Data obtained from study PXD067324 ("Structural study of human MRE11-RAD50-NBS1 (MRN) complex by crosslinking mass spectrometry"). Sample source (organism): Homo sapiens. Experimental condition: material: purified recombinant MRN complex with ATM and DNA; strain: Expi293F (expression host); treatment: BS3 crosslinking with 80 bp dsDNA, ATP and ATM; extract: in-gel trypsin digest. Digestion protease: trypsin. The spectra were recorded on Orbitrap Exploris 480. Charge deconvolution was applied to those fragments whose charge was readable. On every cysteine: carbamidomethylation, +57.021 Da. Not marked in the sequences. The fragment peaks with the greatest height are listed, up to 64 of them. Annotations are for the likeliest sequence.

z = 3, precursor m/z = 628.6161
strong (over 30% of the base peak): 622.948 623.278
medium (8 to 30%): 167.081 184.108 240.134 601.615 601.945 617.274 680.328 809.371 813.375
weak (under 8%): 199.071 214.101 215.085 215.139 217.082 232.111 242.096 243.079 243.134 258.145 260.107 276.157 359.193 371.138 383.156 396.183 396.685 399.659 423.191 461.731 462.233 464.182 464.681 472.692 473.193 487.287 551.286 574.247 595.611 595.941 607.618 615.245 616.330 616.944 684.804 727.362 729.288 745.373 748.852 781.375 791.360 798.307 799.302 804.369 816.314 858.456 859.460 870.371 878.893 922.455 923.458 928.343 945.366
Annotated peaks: 232.111 (a2), 242.096 (b2-H2O), 243.079 (b2-NH3), 258.145 (y2-H2O), 260.107 (b2), 276.157 (y2), 359.193 (y3-CH4SO), 371.138 (b3-H2O), 396.183 (y6-H2O^2+), 396.685 (y6-H2O^2+ 13C), 423.191 (y3), 461.731 (y7^2+), 472.692 (b8-H2O^2+), 473.193 (b8-H2O^2+ 13C), 487.287 (y4-CH4SO), 551.286 (y4), 615.245 (b5-NH3), 616.330 (y5-CH4SO), 622.948 (p-NH3^3+), 623.278 (p-NH3^3+ 13C), 680.328 (y5), 729.288 (b6-NH3), 745.373 (y6-CH4SO), 791.360 (y6-H2O), 809.371 (y6), 816.314 (b7-NH3), 858.456 (y7-CH4SO), 859.460 (y7-CH4SO 13C), 922.455 (y7), 945.366 (b8-NH3)
What it could be:
* QMEKDNSELEEKM[+15.9949]EK, probability 99%
Modified residues: oxidation on M13; Calculated monoisotopic mass: 1882.8288 Da; Measured neutral mass: 1882.826 Da; Order not fixed by the main ion series: Q1-M2, E3-E8, E14-K15